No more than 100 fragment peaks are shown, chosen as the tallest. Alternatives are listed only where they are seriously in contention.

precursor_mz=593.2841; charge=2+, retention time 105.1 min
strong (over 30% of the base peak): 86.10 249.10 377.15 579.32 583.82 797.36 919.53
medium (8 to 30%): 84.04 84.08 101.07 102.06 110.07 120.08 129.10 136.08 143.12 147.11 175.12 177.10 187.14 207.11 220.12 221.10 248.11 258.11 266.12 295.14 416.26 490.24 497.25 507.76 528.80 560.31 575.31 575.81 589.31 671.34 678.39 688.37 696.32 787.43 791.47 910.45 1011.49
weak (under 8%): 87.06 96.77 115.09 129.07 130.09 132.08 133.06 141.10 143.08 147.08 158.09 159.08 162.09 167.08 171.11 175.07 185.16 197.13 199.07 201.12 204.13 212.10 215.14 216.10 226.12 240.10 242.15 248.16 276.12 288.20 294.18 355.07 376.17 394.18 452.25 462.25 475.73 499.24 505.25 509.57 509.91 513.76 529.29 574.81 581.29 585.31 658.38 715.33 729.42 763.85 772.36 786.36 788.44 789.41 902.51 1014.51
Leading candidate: SSTLTDEGFTK, very high
Mods: none
Chemical formula: C50H80N12O21
Calculated mass: 1184.5561 Da
Mass error: -2.1 ppm
Explained intensity: 25%
Bonds covered: 8 of 10
Neutral mass: 1184.554 Da
Annotated peaks: [(86.10, "Imm-L/I"), (797.36, "y7"), (497.25, "y9-H2O++"), (120.08, "Imm-F"), (258.11, "b3-H2O"), (490.24, "b5"), (129.10, "y1-H2O"), (910.45, "y8"), (84.04, "Imm-E-H2O"), (147.11, "y1"), (84.08, "Imm-K-NH3"), (696.32, "y6"), (102.06, "Imm-E"), (1011.49, "y9"), (147.08, "a2"), (581.29, "y5"), (175.07, "b2"), (248.16, "y2"), (452.25, "y4"), (130.09, "y1-NH3"), (276.12, "b3")]

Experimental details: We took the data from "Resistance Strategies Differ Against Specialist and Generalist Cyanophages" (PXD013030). Recorded for this sample: organism: Synechococcus; treatment: cyanophage infection. Enzymatic digestion was performed using trypsin. For these measurements the instrument was Q Exactive and fragmentation was done by HCD.